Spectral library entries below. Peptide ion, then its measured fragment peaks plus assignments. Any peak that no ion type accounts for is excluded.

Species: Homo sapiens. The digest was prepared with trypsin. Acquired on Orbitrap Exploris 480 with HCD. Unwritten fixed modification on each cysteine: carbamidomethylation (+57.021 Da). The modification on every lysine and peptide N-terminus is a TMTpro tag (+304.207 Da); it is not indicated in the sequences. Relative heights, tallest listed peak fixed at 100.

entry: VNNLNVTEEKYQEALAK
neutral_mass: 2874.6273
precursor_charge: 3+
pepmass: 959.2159
x: [136.076, 228.135, 229.093, 305.214, 342.178, 376.288, 404.283, 451.320, 456.220, 518.326, 522.357, 562.351, 604.375, 632.370, 635.442, 706.478, 717.457, 745.453, 817.513, 831.502, 835.522, 842.477, 844.493, 853.477, 859.493, 875.504, 941.545, 946.557, 957.036, 963.582, 1021.068, 1021.571, 1059.611, 1085.582, 1121.106, 1126.641, 1177.645, 1188.655, 1236.682, 1317.698]
int: [18, 8, 8, 100, 10, 43, 89, 99, 6, 36, 76, 6, 6, 58, 37, 43, 17, 40, 6, 10, 30, 9, 7, 8, 59, 18, 6, 9, 11, 26, 7, 10, 18, 20, 12, 29, 7, 17, 9, 12]
assignment: ["Y immonium", "int(NL)", "int(NN)", "tag ion", "int(NNL)", "a1", "b1", "y1", "int(NNLN)", "b2", "y2", "int(EK)", "a3", "b3", "y3", "y4", "a4", "b4", "y5-H2O", "a5", "y5", "b5-NH3", "y9^2", "int(EKYQ)", "b5", "b10^2", "b6-NH3", "y6-NH3", "b11^2", "y6", "b12^2", "b12^2+i", "b7", "b13^2", "b14^2", "y7", "b15^2", "b8", "y16^2", "b9"]
Confidence: 0.99